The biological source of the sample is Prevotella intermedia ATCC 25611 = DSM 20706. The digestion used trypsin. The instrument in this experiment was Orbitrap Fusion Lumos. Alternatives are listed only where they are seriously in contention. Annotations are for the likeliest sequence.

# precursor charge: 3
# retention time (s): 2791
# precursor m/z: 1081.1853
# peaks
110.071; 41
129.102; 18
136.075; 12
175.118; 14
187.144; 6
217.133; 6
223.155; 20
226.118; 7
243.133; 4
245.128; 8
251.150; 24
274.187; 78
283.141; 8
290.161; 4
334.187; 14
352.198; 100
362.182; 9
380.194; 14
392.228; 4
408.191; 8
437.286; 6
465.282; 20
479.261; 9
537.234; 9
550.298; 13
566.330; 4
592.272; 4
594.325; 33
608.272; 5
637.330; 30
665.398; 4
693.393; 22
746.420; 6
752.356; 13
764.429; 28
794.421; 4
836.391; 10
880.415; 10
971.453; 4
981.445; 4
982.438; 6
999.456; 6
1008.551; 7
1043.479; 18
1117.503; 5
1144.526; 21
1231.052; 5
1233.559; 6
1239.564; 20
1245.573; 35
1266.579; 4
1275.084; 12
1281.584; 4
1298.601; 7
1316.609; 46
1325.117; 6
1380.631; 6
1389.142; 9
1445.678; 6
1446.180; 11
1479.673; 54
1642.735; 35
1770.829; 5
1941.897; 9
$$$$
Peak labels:
  175.118 y1
  274.187 y2
  637.330 y5
  752.356 y6
  880.415 y7
  1043.479 y8
  1144.526 y9
  1245.573 y10
  1316.609 y11
  1479.673 y12
  1642.735 y13
  1770.829 y14
  1941.897 y16
  971.453 y16 2+
  1117.503 y18 2+
  1239.564 y20 2+
  1275.084 y21 2+
  1389.142 y23 2+
  1445.678 y24 2+
  352.198 b3
  465.282 b4
  594.325 b5
  693.393 b6
  764.429 b7
  1008.551 b9
  1298.601 y11-H2O
  1231.052 y20-NH3 2+
  1266.579 y21-NH3 2+
  1380.631 y23-NH3 2+
  334.187 b3-H2O
  746.420 b7-H2O
  187.144 a2
  437.286 a4
  566.330 a5
  665.398 a6
  217.133 int(PF-CO)
  223.155 int(LH-CO)
  243.133 int(IE)
  245.128 int(PF)
  251.150 int(LH)
  362.182 int(HIE-H2O)
  380.194 int(HIE)
  408.191 int(PFY)
  479.261 int(HIEV)
  537.234 int(PFYE)
  110.071 imm H
  136.075 imm Y
  1446.180 y24 2+ isotope
Call: TLHIEVAPFYEGNKYYATTYQDFTDVR (confidence 0.99)
PTMs: none; Molecular formula: C150H213N35O46; Calculated monoisotopic mass: 3240.5404 Da; Mass error: -1.9 ppm; Explained intensity: 89%; Measured neutral mass: 3240.534 Da; Order taken from the database: T1-H3, P8-F9, Y10-E11, G12-N13, F23-D25